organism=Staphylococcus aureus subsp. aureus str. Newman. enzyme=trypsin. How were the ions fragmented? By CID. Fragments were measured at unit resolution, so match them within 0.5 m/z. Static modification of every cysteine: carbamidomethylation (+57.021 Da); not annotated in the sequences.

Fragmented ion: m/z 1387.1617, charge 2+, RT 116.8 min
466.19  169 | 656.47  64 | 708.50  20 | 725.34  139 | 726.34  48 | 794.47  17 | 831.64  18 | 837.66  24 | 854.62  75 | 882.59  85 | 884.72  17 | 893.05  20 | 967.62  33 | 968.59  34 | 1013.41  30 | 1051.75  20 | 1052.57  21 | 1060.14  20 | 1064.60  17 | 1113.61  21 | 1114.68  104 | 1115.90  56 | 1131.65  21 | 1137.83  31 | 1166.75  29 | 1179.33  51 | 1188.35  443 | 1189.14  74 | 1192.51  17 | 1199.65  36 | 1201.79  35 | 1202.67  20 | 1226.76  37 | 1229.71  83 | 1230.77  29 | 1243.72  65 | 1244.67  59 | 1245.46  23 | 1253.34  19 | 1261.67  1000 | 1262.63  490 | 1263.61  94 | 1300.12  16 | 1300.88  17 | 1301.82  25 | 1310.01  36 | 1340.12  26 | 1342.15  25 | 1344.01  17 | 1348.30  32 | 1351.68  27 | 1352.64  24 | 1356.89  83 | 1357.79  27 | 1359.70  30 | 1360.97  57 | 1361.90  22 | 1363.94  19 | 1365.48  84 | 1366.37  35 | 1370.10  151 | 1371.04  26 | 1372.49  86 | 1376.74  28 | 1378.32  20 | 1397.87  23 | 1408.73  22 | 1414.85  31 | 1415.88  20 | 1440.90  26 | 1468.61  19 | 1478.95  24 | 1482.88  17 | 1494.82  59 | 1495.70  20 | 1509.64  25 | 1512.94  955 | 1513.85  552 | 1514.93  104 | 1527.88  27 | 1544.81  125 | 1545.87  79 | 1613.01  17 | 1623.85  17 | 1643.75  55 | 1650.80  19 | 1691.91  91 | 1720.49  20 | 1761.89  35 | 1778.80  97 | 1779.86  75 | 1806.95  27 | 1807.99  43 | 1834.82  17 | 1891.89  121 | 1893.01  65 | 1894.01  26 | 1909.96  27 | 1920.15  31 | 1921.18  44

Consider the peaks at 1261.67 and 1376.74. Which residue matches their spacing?
Between the peaks lies a gap of 115.07, matching aspartate (D), for which the residue mass is 115.03.

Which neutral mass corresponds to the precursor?
2772.309 Da, found by subtracting 1.00728 from the m/z and multiplying the difference by 2.

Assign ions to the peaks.
466.19 y3 +QYR; 725.34 y6 +GSD; 1261.67 y10; 1376.74 y11 +D; 1544.81 y13 +PA; 1691.91 y14 +F; 1778.80 y15 +S; 1891.89 y16 +L; 1137.83 y19 2+ +RPE; 1188.35 y20 2+ +T; 656.47 b6; 882.59 b8 +PE; 1229.71 b11 +LSF; 1397.87 b13 +PA; 1512.94 b14 +D; 1643.75 b15 +M; 1806.95 b16 +Y; 1920.15 b17 +L; 1113.61 y9-NH3; 1359.70 y11-NH3; 1527.88 y13-NH3; 1761.89 y15-NH3; 1494.82 b14-H2O; 1201.79 a11; 1378.32 precursor-H2O 2+; 726.34 y6 M+1; 1230.77 b11 M+1; 1262.63 y10 M+1; 1513.85 b14 M+1; 1545.87 y13 M+1; 1779.86 y15 M+1; 1893.01 y16 M+1; 1921.18 b17 M+1

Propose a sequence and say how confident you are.
* GVLETRPELSFPADMYLEGSDQYR [confident, 99%]

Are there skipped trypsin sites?
Zero missed sites.

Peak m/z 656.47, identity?
m/z 656.47 = b6; the first 6 residues (GVLETR), charge 1+.

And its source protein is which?
Isoleucine--tRNA ligase (ileS, A6QG93), residues 537 to 560.